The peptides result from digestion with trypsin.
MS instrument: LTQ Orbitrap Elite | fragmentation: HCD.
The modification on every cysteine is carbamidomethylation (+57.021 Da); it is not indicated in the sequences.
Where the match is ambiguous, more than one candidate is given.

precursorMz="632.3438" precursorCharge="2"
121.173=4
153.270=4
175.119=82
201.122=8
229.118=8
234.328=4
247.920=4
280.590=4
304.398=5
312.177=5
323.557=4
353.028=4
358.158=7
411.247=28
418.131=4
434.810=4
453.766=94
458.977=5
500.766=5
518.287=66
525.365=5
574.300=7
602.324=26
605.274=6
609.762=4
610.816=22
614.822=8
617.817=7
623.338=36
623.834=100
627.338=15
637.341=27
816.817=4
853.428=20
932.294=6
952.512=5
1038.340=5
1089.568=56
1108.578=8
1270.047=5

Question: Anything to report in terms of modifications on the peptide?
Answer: No reportable modification.

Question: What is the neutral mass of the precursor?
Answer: Mass (neutral) 1262.673 Da, computed as (m/z − 1.00728) × 2.

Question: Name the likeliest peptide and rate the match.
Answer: VEEIRPEVHR (prob. 0.99)

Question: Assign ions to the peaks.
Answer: 175.119: y1; 201.122: a2; 229.118: b2; 312.177: y2; 358.158: b3; 411.247: y3; 453.766: y7(2+); 518.287: y8(2+); 574.300: y9-17(2+); 623.338: precursor-18(2+); 623.834: precursor-17(2+); 637.341: y5; 952.512: b8; 1089.568: b9

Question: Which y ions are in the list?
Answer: y1, y2, y3, y5, y7 and y8.

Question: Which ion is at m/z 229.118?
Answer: m/z 229.118 is identified as b2, representing the first 2 residues (VE), charge 1+.

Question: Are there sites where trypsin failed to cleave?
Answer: None present.

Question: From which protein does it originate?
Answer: Elongator complex protein 1 (elp1, O59704), residues 1175 to 1184.